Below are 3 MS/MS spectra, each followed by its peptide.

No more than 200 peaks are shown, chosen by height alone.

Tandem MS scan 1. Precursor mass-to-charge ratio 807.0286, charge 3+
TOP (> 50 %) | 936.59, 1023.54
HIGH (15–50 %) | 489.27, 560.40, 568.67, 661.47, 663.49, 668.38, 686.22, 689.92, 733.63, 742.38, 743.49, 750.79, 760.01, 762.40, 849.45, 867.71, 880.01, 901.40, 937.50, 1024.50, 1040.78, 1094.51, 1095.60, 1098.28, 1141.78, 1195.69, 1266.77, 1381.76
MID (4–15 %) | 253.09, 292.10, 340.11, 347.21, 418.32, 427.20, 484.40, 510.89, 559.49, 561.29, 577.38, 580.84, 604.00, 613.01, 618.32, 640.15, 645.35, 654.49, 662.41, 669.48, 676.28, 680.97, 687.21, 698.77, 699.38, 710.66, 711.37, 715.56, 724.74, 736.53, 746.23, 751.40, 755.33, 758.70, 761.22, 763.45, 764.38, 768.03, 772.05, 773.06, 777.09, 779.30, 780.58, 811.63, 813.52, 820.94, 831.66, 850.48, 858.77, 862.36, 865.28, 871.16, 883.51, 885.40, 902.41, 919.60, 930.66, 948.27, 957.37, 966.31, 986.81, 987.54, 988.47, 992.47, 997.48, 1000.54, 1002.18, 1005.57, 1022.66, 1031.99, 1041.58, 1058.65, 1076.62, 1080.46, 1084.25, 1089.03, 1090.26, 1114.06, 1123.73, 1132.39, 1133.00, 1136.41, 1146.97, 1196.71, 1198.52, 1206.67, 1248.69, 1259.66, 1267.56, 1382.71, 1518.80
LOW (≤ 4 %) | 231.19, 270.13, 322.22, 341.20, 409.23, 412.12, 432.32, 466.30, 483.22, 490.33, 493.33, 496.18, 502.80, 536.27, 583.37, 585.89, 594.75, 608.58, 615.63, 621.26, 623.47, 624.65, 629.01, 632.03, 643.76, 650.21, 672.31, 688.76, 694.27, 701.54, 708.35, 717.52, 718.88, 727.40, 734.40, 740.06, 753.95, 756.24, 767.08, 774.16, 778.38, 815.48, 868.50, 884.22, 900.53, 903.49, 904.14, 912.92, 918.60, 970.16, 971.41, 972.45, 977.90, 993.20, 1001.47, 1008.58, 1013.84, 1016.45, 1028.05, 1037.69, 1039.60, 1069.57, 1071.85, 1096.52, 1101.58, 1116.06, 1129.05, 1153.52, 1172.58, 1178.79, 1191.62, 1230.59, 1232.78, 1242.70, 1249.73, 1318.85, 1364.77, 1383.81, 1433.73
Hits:
- HSDSGSDSKHDATASSSTTAAATAR - 99%
Calculated mass: 2418.0644 Da; Explained intensity: 56%; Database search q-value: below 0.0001; From protein: Protein bassoon (Bsn, O88737); Protein positions: 2644-2668; Order not shown by the fragments: G5-D7, S8-K9, T23-R25
Peaks accounted for:
| m/z | ion |
|---|---|
| 347.21 | y3 |
| 418.32 | y4 |
| 489.27 | y5 |
| 560.40 | y6 |
| 661.47 | y7 |
| 762.40 | y8 |
| 849.45 | y9 |
| 936.59 | y10 |
| 1023.54 | y11 |
| 1094.51 | y12 |
| 1195.69 | y13 |
| 1266.77 | y14 |
| 1381.76 | y15 |
| 1518.80 | y16 |
| 760.01 | y16++ |
| 867.71 | y18++ |
| 1040.78 | y22++ |
| 1098.28 | y23++ |
| 1141.78 | y24++ |
| 340.11 | b3 |
| 427.20 | b4 |
| 686.22 | b7 |
| 901.40 | b9 |
| 1153.52 | b11 |
| 577.38 | b11++ |
| 613.01 | b12++ |
| 663.49 | b13++ |
| 698.77 | b14++ |
| 742.38 | b15++ |
| 880.01 | b18++ |
| 930.66 | b19++ |
| 604.00 | b12-H2O++ |
| 654.49 | b13-H2O++ |
| 689.92 | b14-H2O++ |
| 777.09 | b16-H2O++ |
| 668.38 | b7-H2O or b21+++ |
| 490.33 | y5 M+1 |
| 561.29 | y6 M+1 |
| 662.41 | y7 M+1 |
| 687.21 | b7 M+1 |
| 763.45 | y8 M+1 |
| 850.48 | y9 M+1 |
| 902.41 | b9 M+1 |
| 937.50 | y10 M+1 |
| 1024.50 | y11 M+1 |
| 1095.60 | y12 M+1 |
| 1196.71 | y13 M+1 |
| 1382.71 | y15 M+1 |

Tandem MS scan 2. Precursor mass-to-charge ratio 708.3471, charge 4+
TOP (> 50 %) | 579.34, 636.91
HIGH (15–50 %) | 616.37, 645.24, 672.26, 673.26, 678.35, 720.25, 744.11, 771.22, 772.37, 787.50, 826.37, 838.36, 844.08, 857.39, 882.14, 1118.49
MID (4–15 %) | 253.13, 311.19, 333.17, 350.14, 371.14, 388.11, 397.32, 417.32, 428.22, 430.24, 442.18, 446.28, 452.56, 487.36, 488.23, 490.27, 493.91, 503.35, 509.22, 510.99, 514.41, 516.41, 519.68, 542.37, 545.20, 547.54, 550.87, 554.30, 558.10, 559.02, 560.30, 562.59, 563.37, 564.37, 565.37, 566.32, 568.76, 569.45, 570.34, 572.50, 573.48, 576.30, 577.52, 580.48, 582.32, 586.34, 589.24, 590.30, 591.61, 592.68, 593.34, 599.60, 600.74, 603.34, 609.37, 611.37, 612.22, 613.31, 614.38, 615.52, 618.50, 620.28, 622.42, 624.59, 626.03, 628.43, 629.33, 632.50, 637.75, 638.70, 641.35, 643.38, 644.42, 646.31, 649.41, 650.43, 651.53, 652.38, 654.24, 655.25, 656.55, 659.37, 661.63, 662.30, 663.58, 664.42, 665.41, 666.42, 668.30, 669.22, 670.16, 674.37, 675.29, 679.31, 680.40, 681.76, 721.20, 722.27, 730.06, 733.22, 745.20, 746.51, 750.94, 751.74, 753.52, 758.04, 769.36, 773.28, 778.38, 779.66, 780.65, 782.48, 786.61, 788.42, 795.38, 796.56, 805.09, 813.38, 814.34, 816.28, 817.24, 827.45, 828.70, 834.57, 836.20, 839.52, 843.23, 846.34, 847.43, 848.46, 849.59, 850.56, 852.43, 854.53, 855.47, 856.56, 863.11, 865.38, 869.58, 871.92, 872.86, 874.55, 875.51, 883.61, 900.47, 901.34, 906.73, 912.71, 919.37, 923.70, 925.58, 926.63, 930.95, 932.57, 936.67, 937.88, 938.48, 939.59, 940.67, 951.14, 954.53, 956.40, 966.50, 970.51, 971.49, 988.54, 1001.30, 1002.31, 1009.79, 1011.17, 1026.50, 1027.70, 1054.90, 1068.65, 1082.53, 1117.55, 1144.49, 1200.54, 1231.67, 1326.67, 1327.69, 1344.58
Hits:
- MLSGGFGYSPFLSITDGNMPATRPASR - 99%
Calculated mass: 2829.3578 Da; Explained intensity: 22%; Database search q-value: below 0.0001; Order not shown by the fragments: M1-G5, G7-Y8, P10-F11, I14-T15, G17-N18, P20-T22, A25-R27
Peaks accounted for:
| m/z | ion |
|---|---|
| 333.17 | y3 |
| 430.24 | y4 |
| 586.34 | y5 |
| 855.47 | y8 |
| 493.91 | y9++ |
| 579.34 | y11++ |
| 636.91 | y12++ |
| 744.11 | y14++ |
| 787.50 | y15++ |
| 844.08 | y16++ |
| 446.28 | b5 |
| 593.34 | b6 |
| 813.38 | b8 |
| 900.47 | b9 |
| 1144.49 | b11 |
| 1344.58 | b13 |
| 795.38 | b8-H2O |
| 428.22 | b5-H2O or y8++ |
| 796.56 | b8-H2O M+1 |
| 814.34 | b8 M+1 |
| 901.34 | b9 M+1 |

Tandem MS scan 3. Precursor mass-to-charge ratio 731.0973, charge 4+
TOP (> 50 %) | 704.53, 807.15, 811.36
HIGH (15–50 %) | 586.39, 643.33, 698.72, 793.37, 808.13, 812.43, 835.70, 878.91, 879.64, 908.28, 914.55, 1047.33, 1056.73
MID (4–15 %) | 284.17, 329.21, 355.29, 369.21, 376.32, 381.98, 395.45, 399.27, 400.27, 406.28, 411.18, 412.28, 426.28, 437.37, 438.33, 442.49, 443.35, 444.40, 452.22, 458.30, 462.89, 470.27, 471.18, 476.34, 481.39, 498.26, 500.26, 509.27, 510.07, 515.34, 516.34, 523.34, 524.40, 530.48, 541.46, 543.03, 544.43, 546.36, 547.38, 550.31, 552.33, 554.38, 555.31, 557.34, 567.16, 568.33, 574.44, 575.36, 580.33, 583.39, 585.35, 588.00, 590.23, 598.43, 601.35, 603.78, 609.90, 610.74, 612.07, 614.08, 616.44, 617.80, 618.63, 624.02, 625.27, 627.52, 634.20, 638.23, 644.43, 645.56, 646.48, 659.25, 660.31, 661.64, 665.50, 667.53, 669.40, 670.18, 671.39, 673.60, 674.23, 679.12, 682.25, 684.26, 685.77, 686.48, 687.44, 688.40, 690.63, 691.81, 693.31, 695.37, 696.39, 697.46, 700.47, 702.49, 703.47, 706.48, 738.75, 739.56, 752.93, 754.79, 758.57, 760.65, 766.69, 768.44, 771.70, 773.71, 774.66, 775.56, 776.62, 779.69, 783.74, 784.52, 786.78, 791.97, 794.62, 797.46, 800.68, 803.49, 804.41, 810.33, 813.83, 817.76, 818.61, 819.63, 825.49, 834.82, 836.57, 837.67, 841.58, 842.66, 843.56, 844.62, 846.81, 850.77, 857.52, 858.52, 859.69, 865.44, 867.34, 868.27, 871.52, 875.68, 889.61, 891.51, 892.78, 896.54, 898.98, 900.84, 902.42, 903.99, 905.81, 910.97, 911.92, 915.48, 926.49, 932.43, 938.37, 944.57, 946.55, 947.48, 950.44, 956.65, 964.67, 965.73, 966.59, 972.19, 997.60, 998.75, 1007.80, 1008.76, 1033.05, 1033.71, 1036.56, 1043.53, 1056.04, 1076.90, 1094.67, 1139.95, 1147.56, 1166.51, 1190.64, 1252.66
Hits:
- AQEADAGPAPWASGPNAAC(+57.02)ELVLTTMHR - 90%
Calculated mass: 2920.3596 Da; Explained intensity: 23%; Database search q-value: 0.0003; From protein: Rab11 family-interacting protein 5 (Rab11fip5, Q8R361); Protein positions: 88-115; Order not shown by the fragments: A1-E3, D5-A6, P8-A9, P10-W11, P15-L21, V22-R28
Peaks accounted for:
| m/z | ion |
|---|---|
| 857.52 | y7 |
| 807.15 | y14++ |
| 835.70 | y15++ |
| 878.91 | y16++ |
| 914.55 | y17++ |
| 1056.04 | y19++ |
| 779.69 | y22+++ |
| 865.44 | y25+++ |
| 329.21 | b3 |
| 400.27 | b4 |
| 643.33 | b7 |
| 811.36 | b9 |
| 1094.67 | b11 |
| 793.37 | b9-H2O |
| 646.48 | b14-H2O++ |
| 586.39 | b6 or y16+++ |
| 908.28 | b10 or y26+++ |
| 644.43 | b7 M+1 |
| 812.43 | b9 M+1 |

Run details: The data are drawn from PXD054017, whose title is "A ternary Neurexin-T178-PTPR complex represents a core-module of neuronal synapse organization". Organisms in this study: Mus musculus and Rattus norvegicus. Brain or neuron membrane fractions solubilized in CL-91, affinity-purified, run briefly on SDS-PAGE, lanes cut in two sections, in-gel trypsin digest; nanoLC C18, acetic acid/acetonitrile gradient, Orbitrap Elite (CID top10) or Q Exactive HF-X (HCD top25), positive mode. Enzyme: trypsin. Fragment tolerance: 0.5 m/z.